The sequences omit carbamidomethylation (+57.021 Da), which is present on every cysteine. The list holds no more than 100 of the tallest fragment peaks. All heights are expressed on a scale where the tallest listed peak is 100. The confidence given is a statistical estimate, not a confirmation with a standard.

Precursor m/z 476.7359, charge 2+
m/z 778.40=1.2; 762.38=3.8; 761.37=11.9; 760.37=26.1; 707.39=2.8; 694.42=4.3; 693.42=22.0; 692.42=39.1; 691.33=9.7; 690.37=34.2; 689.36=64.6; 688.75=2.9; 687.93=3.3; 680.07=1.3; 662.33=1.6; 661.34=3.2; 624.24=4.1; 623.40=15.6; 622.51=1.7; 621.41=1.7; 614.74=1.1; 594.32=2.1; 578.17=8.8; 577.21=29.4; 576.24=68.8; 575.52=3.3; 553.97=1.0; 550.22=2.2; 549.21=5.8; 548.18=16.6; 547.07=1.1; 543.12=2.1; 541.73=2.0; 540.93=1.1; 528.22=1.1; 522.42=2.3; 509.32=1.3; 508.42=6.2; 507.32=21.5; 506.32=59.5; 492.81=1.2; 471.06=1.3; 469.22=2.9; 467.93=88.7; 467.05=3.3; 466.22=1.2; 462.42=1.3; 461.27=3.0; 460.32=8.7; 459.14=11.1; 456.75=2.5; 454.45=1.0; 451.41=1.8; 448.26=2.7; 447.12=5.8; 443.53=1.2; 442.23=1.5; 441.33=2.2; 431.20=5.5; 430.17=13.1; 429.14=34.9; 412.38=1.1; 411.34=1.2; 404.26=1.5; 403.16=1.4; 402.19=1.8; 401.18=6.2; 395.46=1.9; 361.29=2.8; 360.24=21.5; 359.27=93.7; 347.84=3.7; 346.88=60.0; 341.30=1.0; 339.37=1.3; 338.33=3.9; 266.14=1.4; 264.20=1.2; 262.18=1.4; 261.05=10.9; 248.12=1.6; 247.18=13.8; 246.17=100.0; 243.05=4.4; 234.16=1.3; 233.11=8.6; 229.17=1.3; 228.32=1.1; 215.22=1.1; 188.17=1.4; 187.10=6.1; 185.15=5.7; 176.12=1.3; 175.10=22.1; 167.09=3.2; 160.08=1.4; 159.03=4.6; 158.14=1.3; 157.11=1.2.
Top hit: EMWFLAR (high)
Formula: C45H65N11O10S
Monoisotopic mass: 951.4637 Da
Intensity explained: 78%
Bonds covered: 5 of 6
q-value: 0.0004
Organism: Chlamydomonas reinhardtii
Observed mass: 951.457 Da
Order taken from the database: E1-M2
Fragment annotation: 175.10 is y1 +R | 246.17 is y2 +A | 359.27 is y3 +L | 506.32 is y4 +F | 692.42 is y5 +W | 346.88 is y5++ | 261.05 is b2 +EM | 447.12 is b3 +W | 594.32 is b4 +F | 707.39 is b5 +L | 243.05 is b2-H2O | 429.14 is b3-H2O | 576.24 is b4-H2O | 689.36 is b5-H2O | 760.37 is b6-H2O | 233.11 is a2 | 467.93 is prec-H2O++ | 159.03 is imm. W | 360.24 is y3 isotope | 430.17 is b3-H2O isotope | 507.32 is y4 isotope | 577.21 is b4-H2O isotope | 690.37 is b5-H2O isotope | 693.42 is y5 isotope | 761.37 is b6-H2O isotope

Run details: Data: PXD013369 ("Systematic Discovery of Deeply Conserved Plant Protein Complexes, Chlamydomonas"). The biological source of the sample is Chlamydomonas reinhardtii. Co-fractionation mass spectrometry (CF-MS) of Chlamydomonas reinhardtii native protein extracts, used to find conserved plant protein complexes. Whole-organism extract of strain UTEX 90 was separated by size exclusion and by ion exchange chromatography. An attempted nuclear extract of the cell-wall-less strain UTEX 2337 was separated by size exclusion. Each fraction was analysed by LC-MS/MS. Experimental condition: run type: fraction series; strain: UTEX 2337 (cell wall-less); material: whole cells; extract: nuclear extract (CelLytic PN kit); method: size exclusion fractionation (BioSep-SEC-s4000), Orbitrap Fusion; fraction: 34. Cleaved with trypsin. Fragments were measured at unit resolution, so match them within 0.5 m/z.